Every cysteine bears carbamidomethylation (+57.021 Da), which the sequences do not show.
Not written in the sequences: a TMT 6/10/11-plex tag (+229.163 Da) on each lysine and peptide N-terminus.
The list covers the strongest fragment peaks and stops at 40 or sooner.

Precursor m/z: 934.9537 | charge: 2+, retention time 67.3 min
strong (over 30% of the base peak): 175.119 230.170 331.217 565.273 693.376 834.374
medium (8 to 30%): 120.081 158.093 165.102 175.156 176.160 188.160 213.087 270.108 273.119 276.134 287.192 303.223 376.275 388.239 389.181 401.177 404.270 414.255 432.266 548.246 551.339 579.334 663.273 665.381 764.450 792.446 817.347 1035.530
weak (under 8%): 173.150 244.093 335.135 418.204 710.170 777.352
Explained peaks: 120.081 F immonium; 158.093 y1-17; 175.119 y1; 213.087 int(PD); 230.170 cleaved tag; 244.093 int(QD); 270.108 int(DGP); 273.119 y2-17; 276.134 int(FQ); 303.223 a1; 331.217 b1; 401.177 y3-17; 404.270 a2; 414.255 b2-18; 418.204 y3; 432.266 b2; 548.246 y4-17; 551.339 a3; 565.273 y4; 579.334 b3; 663.273 y5-17; 665.381 a4; 693.376 b4; 764.450 a5; 777.352 y6; 792.446 b5; 817.347 y7-17; 834.374 y7; 1035.530 b7
Proposed peptides:
#1 TTFNVQDGPDFQDR, confident
PTMs: only the fixed ones | Share of listed intensity explained: 88% | Cleavages seen: 10 of 13 | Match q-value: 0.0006 | From protein: Thioredoxin, mitochondrial (Txn2, P97493) | Precursor neutral mass: 1867.893 Da | Specificity: one end was not made by the enzyme | Order not fixed by the main ion series: Q6-D7, P9-D10, Q12-D13

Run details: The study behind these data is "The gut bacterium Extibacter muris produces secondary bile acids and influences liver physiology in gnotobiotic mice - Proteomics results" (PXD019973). Source species: Mus musculus. Mice were colonized from birth with the minimal microbiota Oligo-MM with or without Extibacter muris and fed a low-fat or high-fat diet for eight weeks. Liver proteomes were measured by TMT-labelled untargeted proteomics to assess the effect of E. muris colonization. The protein sample was treated with trypsin for digestion. Instrument = Q Exactive HF.